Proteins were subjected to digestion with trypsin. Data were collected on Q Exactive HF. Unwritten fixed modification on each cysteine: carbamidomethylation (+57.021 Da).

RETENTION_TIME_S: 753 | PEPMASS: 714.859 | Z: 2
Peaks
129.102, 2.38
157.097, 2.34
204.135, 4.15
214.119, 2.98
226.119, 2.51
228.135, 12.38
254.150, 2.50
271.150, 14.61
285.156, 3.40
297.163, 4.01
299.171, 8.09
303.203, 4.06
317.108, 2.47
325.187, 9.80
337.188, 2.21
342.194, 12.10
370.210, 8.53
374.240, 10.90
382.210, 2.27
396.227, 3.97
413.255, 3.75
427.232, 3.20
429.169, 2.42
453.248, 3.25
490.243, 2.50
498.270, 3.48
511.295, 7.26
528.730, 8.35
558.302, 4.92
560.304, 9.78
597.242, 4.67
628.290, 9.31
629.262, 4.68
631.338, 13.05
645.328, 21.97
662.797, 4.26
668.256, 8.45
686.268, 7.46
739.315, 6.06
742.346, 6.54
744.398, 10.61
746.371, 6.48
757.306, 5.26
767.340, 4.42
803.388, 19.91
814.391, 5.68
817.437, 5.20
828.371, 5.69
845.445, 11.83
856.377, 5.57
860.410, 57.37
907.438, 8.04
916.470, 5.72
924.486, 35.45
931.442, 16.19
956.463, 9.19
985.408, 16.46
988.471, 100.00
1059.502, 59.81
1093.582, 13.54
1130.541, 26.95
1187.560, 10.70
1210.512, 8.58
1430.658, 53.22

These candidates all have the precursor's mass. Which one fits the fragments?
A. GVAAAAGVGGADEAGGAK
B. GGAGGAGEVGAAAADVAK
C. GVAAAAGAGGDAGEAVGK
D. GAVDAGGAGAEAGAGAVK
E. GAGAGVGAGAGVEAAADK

Option C, GVAAAAGAGGDAGEAVGK. Matched ions (b and y): 9 for A, 0 for B, 17 for C, 3 for D and 0 for E.

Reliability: very high
Peak assignments: 204.135 y_2, 303.203 y_3, 374.240 y_4, 560.304 y_6, 631.338 y_7, 746.371 y_8, 803.388 y_9, 860.410 y_10, 931.442 y_11, 988.471 y_12, 1059.502 y_13, 1130.541 y_14, 157.097 b_2, 228.135 b_3, 299.171 b_4, 370.210 b_5, 498.270 b_7, 628.290 y_16-17^2, 129.102 a_2, 214.119 internal AAA, 285.156 internal AAAA